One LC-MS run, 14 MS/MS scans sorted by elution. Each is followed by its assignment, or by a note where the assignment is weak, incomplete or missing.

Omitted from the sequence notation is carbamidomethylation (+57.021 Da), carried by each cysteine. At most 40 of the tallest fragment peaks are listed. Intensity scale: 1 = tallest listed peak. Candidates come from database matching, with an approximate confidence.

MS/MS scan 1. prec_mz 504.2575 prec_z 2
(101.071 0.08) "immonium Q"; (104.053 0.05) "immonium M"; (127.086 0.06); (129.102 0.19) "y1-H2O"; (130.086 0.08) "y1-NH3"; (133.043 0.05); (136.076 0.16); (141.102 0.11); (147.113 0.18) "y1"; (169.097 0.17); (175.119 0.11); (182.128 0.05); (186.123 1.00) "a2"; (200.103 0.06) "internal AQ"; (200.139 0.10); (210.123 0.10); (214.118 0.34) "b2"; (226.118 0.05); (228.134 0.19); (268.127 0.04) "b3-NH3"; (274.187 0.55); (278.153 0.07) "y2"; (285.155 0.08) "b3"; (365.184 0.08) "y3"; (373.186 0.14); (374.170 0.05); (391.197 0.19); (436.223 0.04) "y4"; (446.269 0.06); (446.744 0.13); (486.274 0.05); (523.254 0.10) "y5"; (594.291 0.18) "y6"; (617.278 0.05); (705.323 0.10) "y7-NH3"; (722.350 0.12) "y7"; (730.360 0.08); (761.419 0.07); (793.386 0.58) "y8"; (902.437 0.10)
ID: NVAQASASMK picked at isotope +1 0.90
Cleavages seen: 8 of 9 | From protein: D-3-phosphoglycerate dehydrogenase (AXG93_1333s1150, A0A176WQX5) | Residues the ladder does not order: N1-V2

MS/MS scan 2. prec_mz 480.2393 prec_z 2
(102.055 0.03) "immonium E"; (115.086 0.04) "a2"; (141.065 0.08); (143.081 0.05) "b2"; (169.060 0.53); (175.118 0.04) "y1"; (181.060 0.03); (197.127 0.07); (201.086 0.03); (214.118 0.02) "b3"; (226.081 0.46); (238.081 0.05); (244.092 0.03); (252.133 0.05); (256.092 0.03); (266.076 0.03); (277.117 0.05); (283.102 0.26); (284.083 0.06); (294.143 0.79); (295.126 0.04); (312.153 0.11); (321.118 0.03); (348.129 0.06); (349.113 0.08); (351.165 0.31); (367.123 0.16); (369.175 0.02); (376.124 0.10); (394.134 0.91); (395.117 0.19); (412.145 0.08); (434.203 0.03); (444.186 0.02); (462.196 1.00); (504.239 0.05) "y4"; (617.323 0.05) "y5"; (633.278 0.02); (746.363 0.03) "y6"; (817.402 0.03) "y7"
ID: AAAEIAEER 0.65

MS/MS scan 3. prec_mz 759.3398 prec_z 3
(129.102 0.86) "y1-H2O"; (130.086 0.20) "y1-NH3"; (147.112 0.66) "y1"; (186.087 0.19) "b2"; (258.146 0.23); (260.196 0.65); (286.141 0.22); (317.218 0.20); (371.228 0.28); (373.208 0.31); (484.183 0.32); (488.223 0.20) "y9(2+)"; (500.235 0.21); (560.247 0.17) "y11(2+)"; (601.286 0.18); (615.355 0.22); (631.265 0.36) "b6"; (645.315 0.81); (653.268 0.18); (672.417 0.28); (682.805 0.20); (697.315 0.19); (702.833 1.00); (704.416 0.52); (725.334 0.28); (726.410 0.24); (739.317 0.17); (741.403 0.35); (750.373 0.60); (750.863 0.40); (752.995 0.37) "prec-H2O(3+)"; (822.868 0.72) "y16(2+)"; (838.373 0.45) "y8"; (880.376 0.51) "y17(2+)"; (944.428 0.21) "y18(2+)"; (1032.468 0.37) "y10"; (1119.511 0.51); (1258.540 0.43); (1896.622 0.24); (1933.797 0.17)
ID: ANDSKDPLEDASGHSTDAESTK picked at isotope +1 0.90
Cleavages seen: 9 of 21 | Residues the ladder does not order: A1-N2, D3-S4, P7-A11, S15-T21

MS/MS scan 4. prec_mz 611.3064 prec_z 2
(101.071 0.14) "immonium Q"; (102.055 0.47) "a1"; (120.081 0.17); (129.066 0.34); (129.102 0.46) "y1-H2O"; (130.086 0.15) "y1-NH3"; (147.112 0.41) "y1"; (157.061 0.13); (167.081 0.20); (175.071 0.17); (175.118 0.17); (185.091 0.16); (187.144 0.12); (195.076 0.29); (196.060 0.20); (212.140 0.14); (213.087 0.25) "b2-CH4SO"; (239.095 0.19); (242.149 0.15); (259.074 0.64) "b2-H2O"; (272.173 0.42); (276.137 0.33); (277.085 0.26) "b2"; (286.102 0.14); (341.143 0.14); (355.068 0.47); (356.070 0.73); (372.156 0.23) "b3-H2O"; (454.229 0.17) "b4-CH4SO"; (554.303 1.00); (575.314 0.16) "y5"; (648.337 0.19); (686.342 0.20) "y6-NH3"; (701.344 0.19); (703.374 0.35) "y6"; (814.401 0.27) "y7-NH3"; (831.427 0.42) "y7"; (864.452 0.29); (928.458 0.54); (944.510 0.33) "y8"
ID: EM[Oxidation]LQQNNSLK picked at isotope +1 0.90
Cleavages seen: 5 of 9 | From protein: Endoplasmin homolog (AXG93_4324s1130, A0A176VZX9) | Residues the ladder does not order: E1-M2, N6-L9

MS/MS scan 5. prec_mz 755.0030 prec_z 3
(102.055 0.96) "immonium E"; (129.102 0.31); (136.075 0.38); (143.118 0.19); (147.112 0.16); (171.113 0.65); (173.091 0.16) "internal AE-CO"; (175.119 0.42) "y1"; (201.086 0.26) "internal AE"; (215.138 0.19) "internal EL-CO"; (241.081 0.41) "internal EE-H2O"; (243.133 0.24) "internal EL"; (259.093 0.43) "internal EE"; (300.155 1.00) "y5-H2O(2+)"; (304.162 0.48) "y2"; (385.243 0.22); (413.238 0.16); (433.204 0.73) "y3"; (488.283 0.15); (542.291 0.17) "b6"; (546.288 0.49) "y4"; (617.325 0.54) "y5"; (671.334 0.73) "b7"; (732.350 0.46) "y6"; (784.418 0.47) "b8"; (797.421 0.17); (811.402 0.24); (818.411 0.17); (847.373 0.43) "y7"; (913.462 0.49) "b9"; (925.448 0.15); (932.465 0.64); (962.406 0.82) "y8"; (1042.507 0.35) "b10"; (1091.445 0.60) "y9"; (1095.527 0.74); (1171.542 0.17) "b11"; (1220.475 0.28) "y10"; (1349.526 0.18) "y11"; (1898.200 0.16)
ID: KAAEAAELEEEEDDDAIEER picked at isotope +1 0.99
Cleavages seen: 14 of 19 | From protein: Micro-fibrillar-associated protein 1 C-terminal domain-containing protein (AXG93_1864s1410, A0A176WR54) | Residues the ladder does not order: K1-A6

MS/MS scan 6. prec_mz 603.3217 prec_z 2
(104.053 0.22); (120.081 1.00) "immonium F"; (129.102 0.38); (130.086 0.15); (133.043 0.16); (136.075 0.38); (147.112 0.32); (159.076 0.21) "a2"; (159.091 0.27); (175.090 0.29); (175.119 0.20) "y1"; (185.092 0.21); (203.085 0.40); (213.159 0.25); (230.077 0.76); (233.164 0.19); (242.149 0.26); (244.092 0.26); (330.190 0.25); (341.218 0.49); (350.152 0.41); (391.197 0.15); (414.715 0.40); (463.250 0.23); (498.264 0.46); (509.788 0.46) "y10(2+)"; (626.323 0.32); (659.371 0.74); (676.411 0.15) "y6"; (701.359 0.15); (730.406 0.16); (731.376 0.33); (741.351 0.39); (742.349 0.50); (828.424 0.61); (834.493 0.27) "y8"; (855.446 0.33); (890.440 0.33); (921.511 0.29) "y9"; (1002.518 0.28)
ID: GEPSSAFAVAIR picked at isotope +1 0.85
Cleavages seen: 5 of 11 | Residues the ladder does not order: G1-E2, S5-A6, F7-I11

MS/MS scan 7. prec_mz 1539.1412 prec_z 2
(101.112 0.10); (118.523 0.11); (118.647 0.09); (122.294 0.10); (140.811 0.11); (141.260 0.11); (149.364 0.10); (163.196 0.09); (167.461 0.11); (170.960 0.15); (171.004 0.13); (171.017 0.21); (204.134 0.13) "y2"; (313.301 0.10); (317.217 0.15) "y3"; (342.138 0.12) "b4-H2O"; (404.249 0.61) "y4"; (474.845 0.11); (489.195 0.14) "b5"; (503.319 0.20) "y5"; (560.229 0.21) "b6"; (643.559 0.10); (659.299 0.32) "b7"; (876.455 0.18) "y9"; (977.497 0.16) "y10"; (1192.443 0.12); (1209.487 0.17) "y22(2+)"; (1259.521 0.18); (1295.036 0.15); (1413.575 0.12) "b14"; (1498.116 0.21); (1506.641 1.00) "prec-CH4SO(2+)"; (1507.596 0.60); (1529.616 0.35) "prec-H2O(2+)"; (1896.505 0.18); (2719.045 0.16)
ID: NSSAEAVVEGCGDHSCEYM[Oxidation]TGGCVVSLGK picked at isotope +1 0.90
Cleavages seen: 10 of 28 | From protein: glutamate synthase (ferredoxin) (AXG93_3217s1470, A0A176VWF3) | Residues the ladder does not order: N1-E5, V8-H14, S15-M19, G21-V24, G28-K29

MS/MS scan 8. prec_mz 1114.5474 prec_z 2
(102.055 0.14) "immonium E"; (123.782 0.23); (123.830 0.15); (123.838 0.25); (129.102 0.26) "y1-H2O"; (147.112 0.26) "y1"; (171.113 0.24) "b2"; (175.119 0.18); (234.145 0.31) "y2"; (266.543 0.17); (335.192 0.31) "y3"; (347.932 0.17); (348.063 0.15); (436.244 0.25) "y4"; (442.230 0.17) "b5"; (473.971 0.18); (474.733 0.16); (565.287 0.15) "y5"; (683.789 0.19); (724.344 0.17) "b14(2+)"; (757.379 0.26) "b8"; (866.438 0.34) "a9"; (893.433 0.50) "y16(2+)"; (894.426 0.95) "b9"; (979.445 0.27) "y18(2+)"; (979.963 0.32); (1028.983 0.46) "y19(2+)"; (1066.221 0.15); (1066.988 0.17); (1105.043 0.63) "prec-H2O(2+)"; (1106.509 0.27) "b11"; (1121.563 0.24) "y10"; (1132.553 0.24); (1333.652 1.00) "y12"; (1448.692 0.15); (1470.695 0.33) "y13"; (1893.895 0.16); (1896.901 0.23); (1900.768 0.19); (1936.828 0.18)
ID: AVVGDSLDHPDLDLTNETTSK picked at isotope +1 0.99
Cleavages seen: 12 of 20 | Residues the ladder does not order: A1-V2, G4-D5, S6-D8, P10-D11, L12-L14, T15-N16

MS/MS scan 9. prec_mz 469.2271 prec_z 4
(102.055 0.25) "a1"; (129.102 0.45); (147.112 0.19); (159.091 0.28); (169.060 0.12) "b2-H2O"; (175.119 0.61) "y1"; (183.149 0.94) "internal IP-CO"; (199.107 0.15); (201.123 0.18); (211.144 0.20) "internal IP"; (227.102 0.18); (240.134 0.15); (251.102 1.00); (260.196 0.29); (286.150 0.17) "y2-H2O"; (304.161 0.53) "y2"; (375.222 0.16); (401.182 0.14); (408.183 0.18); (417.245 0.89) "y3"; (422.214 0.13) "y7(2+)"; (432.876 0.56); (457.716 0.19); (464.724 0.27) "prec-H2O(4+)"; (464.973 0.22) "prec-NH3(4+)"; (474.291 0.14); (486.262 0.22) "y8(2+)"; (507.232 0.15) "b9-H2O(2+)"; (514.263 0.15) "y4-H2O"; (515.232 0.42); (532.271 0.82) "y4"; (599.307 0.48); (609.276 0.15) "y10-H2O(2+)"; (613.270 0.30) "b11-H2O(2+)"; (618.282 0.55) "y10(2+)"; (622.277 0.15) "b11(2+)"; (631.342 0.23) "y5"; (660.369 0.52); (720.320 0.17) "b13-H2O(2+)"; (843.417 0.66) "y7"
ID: EGEIPIPEKPDVDLER with a calcium ion in place of two protons (+37.947 Da) (unlocalised) 0.90

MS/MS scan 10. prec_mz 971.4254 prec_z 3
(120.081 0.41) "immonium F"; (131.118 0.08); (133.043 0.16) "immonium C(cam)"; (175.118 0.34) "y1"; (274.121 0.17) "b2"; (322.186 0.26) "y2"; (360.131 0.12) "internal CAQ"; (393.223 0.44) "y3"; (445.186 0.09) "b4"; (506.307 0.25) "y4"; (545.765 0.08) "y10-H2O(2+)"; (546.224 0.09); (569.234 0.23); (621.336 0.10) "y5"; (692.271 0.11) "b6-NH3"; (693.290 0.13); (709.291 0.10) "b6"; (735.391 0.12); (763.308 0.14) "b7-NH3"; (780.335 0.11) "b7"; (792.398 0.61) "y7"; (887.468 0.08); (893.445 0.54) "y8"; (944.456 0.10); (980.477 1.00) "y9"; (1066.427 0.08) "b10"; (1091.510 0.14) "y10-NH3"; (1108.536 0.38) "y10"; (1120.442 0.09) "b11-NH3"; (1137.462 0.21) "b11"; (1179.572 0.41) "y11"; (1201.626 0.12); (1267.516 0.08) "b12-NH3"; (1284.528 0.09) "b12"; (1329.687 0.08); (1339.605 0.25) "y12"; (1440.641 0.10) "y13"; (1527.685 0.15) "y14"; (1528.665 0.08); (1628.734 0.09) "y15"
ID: LCGNTYAN[Deamidated]GNAFTSTCAQSTGNDIAFR 0.90 or LCGNTYANGN[Deamidated]AFTSTCAQSTGNDIAFR 0.05
The doubt is over which residue is modified.
Cleavages seen: 20 of 26 | From protein: Uncharacterized protein (Mp_7g12150, A0AAF6BYN6) | Residues the ladder does not order: L1-C2, G3-N4, T5-Y6, N8-N10, G21-N22

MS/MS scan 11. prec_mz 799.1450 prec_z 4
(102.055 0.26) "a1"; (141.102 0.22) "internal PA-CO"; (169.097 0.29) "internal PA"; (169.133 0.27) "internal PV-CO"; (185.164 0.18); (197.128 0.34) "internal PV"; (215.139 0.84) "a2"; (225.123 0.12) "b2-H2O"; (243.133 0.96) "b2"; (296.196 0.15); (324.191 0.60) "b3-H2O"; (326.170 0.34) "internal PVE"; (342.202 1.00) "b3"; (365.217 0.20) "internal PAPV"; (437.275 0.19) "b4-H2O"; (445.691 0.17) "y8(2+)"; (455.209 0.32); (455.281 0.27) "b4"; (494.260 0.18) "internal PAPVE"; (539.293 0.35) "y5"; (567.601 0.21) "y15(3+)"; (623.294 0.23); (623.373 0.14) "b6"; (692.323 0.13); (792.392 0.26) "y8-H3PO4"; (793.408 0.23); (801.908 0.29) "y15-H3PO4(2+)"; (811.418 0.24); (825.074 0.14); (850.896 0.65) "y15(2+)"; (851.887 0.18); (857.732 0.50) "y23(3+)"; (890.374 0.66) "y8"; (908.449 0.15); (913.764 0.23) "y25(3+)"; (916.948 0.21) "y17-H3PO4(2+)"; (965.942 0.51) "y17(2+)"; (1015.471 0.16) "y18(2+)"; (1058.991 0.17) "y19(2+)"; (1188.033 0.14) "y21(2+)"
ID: EIVLPAPVEESVTEPEVEKEVPSS[Phospho]PTHGK 0.75 or EIVLPAPVEESVTEPEVEKEVPS[Phospho]SPTHGK 0.10
The doubt is over which residue is modified.
From protein: Uncharacterized protein (MARPO_0081s0068, A0A2R6WKH0)

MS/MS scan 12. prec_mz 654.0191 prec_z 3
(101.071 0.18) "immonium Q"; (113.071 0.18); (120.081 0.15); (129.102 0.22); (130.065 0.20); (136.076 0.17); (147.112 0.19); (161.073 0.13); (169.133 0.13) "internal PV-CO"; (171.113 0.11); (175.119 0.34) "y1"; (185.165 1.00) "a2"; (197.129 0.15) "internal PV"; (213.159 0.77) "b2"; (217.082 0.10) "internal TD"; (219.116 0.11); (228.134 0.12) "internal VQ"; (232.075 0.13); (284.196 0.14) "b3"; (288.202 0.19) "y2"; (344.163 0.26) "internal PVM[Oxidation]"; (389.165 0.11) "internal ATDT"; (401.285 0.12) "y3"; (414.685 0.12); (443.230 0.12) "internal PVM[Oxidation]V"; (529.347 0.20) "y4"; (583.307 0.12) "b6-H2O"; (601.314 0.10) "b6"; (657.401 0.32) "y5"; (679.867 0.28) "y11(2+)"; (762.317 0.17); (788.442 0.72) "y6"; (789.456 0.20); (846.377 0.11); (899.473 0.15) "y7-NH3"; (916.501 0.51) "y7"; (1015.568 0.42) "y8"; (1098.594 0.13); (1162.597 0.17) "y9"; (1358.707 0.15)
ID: VLATDTPVM[Oxidation]VQMQQLLR picked at isotope +1 0.99
Cleavages seen: 12 of 16 | From protein: Aminotransferase class I/classII large domain-containing protein (AXG93_1508s1070, A0A176WCJ0) | Residues the ladder does not order: V1-L2, T4-T6, P7-V8

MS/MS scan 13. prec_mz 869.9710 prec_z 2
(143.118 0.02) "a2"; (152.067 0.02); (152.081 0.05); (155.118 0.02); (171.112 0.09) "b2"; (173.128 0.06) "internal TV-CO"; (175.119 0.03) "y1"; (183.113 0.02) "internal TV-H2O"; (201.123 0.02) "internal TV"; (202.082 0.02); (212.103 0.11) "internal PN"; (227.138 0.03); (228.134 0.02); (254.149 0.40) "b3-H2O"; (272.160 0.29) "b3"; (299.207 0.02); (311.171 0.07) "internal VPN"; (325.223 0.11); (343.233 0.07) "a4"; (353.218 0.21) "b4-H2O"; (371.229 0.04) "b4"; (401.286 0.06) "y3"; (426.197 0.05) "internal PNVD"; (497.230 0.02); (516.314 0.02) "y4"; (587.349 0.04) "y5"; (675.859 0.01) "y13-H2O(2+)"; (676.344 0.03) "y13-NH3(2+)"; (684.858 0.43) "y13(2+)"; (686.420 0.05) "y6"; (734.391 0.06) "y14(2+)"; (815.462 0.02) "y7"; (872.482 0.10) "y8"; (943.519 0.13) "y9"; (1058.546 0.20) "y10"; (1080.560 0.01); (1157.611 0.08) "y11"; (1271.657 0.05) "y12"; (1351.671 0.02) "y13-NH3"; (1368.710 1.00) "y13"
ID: VATVPNVDAGEVADLLR 0.99
Cleavages seen: 14 of 16 | From protein: FAS1 domain-containing protein (AXG93_2167s1130, A0A176W425) | Residues the ladder does not order: V1-A2

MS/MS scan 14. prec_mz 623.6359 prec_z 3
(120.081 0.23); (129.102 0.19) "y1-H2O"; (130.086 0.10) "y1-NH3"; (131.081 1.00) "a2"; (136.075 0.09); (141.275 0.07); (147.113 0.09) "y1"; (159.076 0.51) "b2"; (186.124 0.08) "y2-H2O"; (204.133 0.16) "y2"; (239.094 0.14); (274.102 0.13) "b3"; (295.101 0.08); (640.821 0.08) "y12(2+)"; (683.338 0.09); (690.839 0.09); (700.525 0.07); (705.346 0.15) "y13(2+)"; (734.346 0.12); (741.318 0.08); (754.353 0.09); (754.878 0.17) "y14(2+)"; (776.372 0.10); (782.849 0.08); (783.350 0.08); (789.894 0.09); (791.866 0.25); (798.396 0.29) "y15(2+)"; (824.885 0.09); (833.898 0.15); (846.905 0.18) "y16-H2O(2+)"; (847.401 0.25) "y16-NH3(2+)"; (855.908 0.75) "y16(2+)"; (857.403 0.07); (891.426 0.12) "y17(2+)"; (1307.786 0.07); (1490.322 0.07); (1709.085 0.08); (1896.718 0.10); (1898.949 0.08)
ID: SADSVETALQIAQEALGK + a calcium ion in place of two protons (+37.947 Da) (site open) 0.90

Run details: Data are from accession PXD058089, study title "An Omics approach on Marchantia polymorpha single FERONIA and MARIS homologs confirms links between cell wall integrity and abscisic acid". Organism: Marchantia polymorpha. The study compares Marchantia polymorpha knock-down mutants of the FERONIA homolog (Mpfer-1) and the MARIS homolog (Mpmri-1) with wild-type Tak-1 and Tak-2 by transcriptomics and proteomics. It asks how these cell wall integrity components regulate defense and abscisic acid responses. Sample details: run type: fraction series; material: thallus with rhizoids; pooled conditions: Tak-1, Tak-2, Mpfer-1, Mpmri-1; extract: strong cation exchange fractionation; fraction: SCX fraction 5. Digestion protease: trypsin. Instrument and fragmentation method: Q Exactive Plus, HCD.